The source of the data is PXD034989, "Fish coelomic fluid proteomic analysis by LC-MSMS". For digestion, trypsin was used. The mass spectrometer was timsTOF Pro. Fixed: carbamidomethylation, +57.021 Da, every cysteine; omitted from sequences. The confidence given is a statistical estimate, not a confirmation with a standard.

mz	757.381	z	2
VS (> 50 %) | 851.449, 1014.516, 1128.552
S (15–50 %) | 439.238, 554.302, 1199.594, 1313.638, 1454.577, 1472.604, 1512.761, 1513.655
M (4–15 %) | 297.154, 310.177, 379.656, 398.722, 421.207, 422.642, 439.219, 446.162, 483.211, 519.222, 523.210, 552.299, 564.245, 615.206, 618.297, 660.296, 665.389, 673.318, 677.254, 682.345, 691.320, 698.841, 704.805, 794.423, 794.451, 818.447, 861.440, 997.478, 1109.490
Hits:
  VTNANYGELLEYK (confident)
Calculated monoisotopic mass: 1512.7460 Da; Explained intensity: 53%; Bond coverage: 10 of 12
What each peak is: 310.177 is y2; 439.219 is y3; 552.299 is y4; 665.389 is y5; 794.423 is y6; 851.449 is y7; 1014.516 is y8; 1128.552 is y9; 1199.594 is y10; 1313.638 is y11; 421.207 is y3-H2O; 997.478 is y8-NH3; 698.841 is y12-H2O(2+); 297.154 is b3-H2O; 483.211 is b5-NH3